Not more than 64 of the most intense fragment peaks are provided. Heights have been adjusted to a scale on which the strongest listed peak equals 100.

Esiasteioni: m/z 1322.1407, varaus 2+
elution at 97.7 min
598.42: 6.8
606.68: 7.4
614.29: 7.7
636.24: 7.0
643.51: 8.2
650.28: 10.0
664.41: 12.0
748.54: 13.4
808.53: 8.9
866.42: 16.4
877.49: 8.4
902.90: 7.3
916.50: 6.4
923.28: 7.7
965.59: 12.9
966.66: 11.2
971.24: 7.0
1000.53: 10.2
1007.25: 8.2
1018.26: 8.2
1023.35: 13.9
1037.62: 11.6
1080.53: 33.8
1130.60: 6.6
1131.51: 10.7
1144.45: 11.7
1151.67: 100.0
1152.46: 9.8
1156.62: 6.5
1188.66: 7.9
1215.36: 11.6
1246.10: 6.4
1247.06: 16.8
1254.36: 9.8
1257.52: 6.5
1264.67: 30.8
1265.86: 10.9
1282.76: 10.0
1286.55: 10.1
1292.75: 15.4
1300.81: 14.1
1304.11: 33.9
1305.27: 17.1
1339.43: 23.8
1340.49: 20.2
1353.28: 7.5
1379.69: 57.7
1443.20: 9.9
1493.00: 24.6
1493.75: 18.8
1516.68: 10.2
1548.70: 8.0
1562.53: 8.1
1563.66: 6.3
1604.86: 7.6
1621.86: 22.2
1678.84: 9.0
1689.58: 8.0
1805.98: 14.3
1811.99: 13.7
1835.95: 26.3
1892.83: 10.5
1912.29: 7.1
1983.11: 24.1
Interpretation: FADIDVFDVELDIADVDDFVAATK (confidence 99%)
Molecular formula: C120H179N25O42
Theoretical neutral mass: 2642.2639 Da
Mass error: +1.1 ppm
Intensity explained: 40%
Backbone bonds with an ion: 9 of 23
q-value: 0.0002
Observed mass: 2642.267 Da
Residues the ladder does not order: F1-V6, D8-V9, E10-L11, D12-A14, F19-K24
Matched peaks:
636.24  y6
866.42  y8
965.59  y9
1080.53  y10
1379.69  y13
1621.86  y15
1835.95  y17
1983.11  y18
808.53  b7
1678.84  b15
1892.83  b17
1604.86  y15-NH3
643.51  b6-H2O
1151.67  y11 or b10
1264.67  y12 or b11

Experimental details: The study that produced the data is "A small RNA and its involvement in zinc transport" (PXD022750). The analysed material came from Haloferax volcanii. The sample: strain: H66; genotype: wild type; material: cells; extract: cytosolic fraction; medium: Hv-Ca medium with uracil; time: exponential phase (OD650 0.6-0.74). Digestion of the proteins employed trypsin. Instrument used: LTQ Orbitrap Velos. Fragmentation used: CID. Fragment masses are of low resolution, good to about 0.5 m/z.